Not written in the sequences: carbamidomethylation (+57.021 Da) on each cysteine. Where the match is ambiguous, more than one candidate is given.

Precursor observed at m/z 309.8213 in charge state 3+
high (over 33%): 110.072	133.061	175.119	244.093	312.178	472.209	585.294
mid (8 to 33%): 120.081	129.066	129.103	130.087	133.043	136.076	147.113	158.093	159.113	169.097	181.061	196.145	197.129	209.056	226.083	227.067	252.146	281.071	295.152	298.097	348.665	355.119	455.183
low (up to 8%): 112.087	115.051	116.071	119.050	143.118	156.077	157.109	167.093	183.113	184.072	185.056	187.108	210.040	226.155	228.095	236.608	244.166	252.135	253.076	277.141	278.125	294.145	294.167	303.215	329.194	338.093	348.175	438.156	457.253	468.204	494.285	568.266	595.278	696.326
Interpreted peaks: 110.072 imm. H; 112.087 imm. R-17; 133.043 imm. C(cam); 157.109 y1-18; 158.093 y1-17; 175.119 y1; 187.108 a2; 228.095 y3-17^2+; 236.608 y3^2+; 244.093 DQ internal; 294.167 y2-18; 295.152 y2-17; 298.097 CH internal; 312.178 y2; 348.665 y5-17^2+; 455.183 y3-17; 472.209 y3; 568.266 y4-17; 585.294 y4; 696.326 y5-17
Potential peptides:
* VDQICHR, 98%
Molecular formula: C37H62N14O12S | Calculated mass: 926.4392 Da | Precursor error: +3.1 ppm | Bonds covered: 4 of 6 | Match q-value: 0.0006 | Species: Mus musculus | Measured neutral mass: 926.442 Da

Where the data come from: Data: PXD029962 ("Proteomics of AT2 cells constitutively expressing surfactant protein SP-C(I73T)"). The sample was sourced from Mus musculus. Conditions of this sample: strain: C57BL/6J; material: isolated lung alveolar type 2 cells; genotype: Sftpc I73T knock-in (I73T/CreERT). Enzyme used for proteolysis: trypsin. The peptide ions were fragmented by HCD; the mass spectrometer was Q Exactive HF.